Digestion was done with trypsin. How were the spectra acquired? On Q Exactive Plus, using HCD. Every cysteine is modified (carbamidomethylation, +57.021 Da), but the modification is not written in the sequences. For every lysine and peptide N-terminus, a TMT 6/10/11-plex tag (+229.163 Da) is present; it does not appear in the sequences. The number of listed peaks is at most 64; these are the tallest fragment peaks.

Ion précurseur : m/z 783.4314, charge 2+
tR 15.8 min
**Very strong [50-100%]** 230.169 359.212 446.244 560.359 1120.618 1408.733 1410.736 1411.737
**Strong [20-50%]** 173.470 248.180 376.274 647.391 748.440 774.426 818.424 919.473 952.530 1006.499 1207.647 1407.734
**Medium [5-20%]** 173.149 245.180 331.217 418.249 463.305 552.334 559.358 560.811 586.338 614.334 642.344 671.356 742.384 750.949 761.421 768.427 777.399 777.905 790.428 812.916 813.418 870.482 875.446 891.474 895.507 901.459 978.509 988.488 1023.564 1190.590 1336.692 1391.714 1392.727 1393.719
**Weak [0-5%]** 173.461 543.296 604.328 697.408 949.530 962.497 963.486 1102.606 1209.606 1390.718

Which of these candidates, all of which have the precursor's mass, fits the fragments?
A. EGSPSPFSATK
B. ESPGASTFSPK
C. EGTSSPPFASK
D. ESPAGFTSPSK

D. b and y ions matched: 5 for A, 14 for B, 6 for C and 21 for D.

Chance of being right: 99%
Assignments: tag ion 230.169 | a1+ 331.217 | b1+ 359.212 | y1+ 376.274 | a2+ 418.249 | b2+ 446.244 | y2+ 463.305 | b3+ 543.296 | y3+ 560.359 | y9++ 560.811 | a4+ 586.338 | y10++ 604.328 | b4+ 614.334 | y4+ 647.391 | b5+ 671.356 | y5+ 748.440 | precursor-H2O++ 774.426 | a6+ 790.428 | b6+ 818.424 | a7+ 891.474 | y6+ 895.507 | b7-H2O+ 901.459 | b7+ 919.473 | y7+ 952.530 | a8+ 978.509 | b8-H2O+ 988.488 | b8+ 1006.499 | y8+ 1023.564 | y9-H2O+ 1102.606 | y9+ 1120.618 | b10+ 1190.590 | y10+ 1207.647